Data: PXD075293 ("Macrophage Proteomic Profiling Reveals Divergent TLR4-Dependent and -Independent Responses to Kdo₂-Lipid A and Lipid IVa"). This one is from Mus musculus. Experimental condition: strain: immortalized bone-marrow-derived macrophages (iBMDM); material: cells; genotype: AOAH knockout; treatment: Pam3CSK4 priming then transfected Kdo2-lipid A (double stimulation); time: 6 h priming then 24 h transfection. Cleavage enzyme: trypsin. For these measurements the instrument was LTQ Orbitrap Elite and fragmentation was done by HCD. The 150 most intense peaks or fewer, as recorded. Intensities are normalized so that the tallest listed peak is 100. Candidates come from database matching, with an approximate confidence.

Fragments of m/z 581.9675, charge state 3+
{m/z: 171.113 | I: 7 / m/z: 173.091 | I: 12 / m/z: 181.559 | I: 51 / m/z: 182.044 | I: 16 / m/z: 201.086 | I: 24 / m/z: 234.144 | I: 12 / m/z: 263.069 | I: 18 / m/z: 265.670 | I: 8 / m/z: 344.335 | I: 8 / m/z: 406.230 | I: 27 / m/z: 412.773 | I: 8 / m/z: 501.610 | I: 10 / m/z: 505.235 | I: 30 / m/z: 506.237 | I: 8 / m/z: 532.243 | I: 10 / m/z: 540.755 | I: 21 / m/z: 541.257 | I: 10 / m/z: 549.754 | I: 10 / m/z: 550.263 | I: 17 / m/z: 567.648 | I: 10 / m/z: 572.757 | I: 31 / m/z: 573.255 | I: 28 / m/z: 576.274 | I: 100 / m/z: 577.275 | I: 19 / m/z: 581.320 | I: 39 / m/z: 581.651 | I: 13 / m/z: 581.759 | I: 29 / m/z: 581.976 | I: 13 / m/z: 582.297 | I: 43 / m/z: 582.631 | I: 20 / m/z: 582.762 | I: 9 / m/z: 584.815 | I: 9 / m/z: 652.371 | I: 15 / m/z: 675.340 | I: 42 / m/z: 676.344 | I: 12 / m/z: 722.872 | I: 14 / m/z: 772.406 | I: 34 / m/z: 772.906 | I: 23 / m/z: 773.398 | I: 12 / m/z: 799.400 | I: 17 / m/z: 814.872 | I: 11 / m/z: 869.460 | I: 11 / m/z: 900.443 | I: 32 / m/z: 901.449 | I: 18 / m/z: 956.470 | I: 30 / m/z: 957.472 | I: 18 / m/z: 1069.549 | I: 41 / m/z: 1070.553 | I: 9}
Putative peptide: AEVAEKGDVGLVAENSR (probable, 90%)
Modified residues: none
Formula: C72H122N22O28
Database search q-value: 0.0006
Protein match: DNA ligase 1 (Lig1, P37913)
Location: 369-385
Protein's organism: Mus musculus
Observed mass: 1742.881 Da
Stretches of unproven order: A1-E2, A4-G10, E14-R17
Marked peaks: 171.113 (int VA), 173.091 (a2+), 201.086 (b2+), 505.235 (y4+), 506.237 (y4+ 13C), 576.274 (y5+), 577.275 (y5+ 13C), 584.815 (b12++), 675.340 (y6+), 676.344 (y6+ 13C), 722.872 (y14++), 772.406 (y15++), 772.906 (y15++ 13C), 956.470 (b10+), 957.472 (b10+ 13C), 1069.549 (b11+), 1070.553 (b11+ 13C)